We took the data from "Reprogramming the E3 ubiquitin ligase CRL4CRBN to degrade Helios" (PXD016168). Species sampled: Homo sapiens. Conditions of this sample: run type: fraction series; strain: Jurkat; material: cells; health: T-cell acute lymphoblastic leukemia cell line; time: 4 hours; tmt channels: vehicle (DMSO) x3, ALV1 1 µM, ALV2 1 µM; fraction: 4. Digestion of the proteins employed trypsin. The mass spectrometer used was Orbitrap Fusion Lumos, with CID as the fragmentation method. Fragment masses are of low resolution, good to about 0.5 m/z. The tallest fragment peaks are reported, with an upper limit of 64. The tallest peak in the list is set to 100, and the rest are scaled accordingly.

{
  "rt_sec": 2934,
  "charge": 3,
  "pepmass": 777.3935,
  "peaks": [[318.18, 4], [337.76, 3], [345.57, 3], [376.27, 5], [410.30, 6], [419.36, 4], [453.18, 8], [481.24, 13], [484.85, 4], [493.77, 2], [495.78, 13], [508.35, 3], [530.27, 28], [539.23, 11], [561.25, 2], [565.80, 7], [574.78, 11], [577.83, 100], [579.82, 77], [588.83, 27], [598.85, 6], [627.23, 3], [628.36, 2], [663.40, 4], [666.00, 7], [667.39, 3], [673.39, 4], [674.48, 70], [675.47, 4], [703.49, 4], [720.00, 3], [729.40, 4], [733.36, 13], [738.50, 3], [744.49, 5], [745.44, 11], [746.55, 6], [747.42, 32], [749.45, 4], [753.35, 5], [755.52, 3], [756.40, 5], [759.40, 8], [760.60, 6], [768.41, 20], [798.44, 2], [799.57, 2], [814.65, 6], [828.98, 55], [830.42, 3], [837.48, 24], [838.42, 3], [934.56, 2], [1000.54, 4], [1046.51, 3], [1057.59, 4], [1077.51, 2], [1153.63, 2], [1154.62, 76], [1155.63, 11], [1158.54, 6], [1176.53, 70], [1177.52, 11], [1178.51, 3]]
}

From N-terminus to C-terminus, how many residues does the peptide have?
The peptide is 16 residues long.

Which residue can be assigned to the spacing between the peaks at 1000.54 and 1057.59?
They sit 57.05 apart, and that matches glycine (G) (residue mass 57.02).

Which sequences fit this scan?
[+229.1629]-VNHSYC[+57.0215]SVPGYYPSNK[+229.1629] [99%]

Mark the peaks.
376.27 = y1, 495.78 = b6++, 530.27 = b7-H2O++, 539.23 = b7++, 577.83 = y8++, 579.82 = b8-H2O++, 588.83 = b8++, 666.00 = b10++, 667.39 = b4, 674.48 = y4, 675.47 = y4 isotope, 747.42 = b11++, 828.98 = b12++, 830.42 = b5, 837.48 = y5, 838.42 = y5 isotope, 1000.54 = y6, 1057.59 = y7, 1077.51 = b7, 1154.62 = y8, 1155.63 = y8 isotope, 1176.53 = b8, 1177.52 = b8 isotope

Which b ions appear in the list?
b4, b5, b6, b7, b8, b10, b11 and b12.

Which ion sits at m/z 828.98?
Peak at m/z 828.98, assigned b12++: the first 12 residues (VNHSYCSVPGYY), charge 2+.

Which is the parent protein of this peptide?
E3 SUMO-protein ligase PIAS4 (PIAS4, Q8N2W9), residues 216 to 231.

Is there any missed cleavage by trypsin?
None.